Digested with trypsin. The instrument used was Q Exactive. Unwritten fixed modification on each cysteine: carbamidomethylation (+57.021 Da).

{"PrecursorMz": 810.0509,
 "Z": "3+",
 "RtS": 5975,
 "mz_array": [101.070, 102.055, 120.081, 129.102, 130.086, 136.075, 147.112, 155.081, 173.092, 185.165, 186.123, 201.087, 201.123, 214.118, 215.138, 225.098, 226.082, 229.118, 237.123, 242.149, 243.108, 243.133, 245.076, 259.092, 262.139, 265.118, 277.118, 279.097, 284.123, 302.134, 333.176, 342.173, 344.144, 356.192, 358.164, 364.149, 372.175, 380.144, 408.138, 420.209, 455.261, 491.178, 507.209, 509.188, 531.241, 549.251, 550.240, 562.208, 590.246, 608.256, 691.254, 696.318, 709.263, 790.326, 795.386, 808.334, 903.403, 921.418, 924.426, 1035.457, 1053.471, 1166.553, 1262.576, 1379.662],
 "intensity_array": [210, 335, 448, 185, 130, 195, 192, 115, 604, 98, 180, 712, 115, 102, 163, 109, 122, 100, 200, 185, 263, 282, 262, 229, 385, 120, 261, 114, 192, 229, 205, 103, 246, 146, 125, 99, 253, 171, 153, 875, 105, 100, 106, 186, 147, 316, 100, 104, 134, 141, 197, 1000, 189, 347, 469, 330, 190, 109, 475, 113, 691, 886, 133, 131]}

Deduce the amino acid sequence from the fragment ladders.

With m/z 810.0509 and charge 3+, the precursor has a neutral mass of 2427.131 Da.

y series, read from the C-terminus, starting from water plus a proton (19.018):
y1 147.112: +128.094 = K
y2 262.139: +115.027 = D
y3 333.176: +71.037 = A
y4 420.209: +87.033 = S
y5 549.251: +129.042 = E
y6 696.318: +147.067 = F
y7 795.386: +99.068 = V
y8 924.426: +129.040 = E
y9 1053.471: +129.045 = E
y10 1166.553: +113.082 = L/I
y12 1379.662: +213.109 = perhaps G + R, or N + V (order unknown)
What is left from the last y ion to MH+: 1048.48 = a stretch of undetermined residues

b fragments, read from the N-terminus, starting with one proton (1.007):
b2 201.087: +200.080 = perhaps A + E (order unknown)
b3 302.134: +101.047 = T
b(n) 709.263: +407.129 = a stretch of undetermined residues
b(n) 808.334: +99.071 = V
b(n) 921.418: +113.084 = L/I
b(n) 1262.576: +341.158 = a stretch of undetermined residues

The complement of y 1379.662 lies 128.07 from b 921.418: Q

Together the steps give <200.080>T<407.129>VLQ<213.109>LEEVFESADK, with each open stretch written as its mass. Read L as L or I.

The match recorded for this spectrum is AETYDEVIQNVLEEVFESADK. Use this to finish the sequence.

200.080 = AE (calculated 200.080)
407.129 = YDE (calculated 407.133)
213.109 = NV (calculated 213.111)
Total: 2427.133 Da calculated, 2427.131 Da from the precursor.

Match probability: 0.99
Peak identities:
696.318: y6
1166.553: y10
420.209: y4
201.087: b2
1053.471: y9
173.092: a2
924.426: y8
795.386: y7
120.081: imm F
262.139: y2
790.326: b7-18
102.055: imm E
808.334: b7
549.251: y5
243.133: int. LE
243.108: int. QN
245.076: int. DE
277.118: int. FE
372.175: int. LEE
344.144: int. DEV
259.092: int. EE
302.134: b3
101.070: imm Q
333.176: y3
237.123: int. TY-28
691.254: b6-18
136.075: imm Y
284.123: b3-18
147.112: y1
903.403: b8-18
709.263: b6
509.188: int. ETYD
129.102: y1-18
242.149: int. IQ
186.123: int. NV-28
380.144: int. TYD
215.138: int. LE-28
408.138: int. YDE
531.241: y5-18
356.192: int. IQN
1262.576: b11
1379.662: y12
130.086: y1-17
265.118: int. TY
201.123: int. EV-28
279.097: int. YD
1035.457: y9-18
921.418: b8
507.209: int. YDEV
455.261: int. VIQN
562.208: b5-18
214.118: int. NV
229.118: int. EV
364.149: int. FES